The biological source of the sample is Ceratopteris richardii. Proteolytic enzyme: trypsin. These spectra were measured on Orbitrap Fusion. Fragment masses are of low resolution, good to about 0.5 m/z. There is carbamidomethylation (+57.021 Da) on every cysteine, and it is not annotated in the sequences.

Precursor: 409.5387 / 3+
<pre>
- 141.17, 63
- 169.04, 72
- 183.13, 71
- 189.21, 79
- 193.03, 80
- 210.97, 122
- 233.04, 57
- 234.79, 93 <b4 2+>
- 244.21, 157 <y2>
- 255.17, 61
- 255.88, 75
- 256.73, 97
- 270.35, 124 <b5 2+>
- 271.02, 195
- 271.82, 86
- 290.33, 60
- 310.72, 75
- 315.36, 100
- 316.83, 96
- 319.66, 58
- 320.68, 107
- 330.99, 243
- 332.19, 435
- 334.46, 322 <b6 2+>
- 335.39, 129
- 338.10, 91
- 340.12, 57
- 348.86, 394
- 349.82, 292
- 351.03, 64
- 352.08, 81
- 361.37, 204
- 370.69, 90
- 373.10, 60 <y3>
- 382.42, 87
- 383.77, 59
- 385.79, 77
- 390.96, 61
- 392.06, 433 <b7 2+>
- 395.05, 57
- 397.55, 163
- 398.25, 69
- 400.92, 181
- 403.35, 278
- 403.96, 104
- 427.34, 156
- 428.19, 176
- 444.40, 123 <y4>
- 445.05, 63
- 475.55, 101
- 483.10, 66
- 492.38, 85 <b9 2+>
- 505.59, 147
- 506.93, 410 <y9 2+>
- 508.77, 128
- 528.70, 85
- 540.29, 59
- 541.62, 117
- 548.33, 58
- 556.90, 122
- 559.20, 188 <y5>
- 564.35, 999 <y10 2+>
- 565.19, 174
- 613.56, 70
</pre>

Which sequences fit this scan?
VDRPAEDAEPK
P(correct): 99%

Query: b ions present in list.
b4, b5, b6, b7 and b9.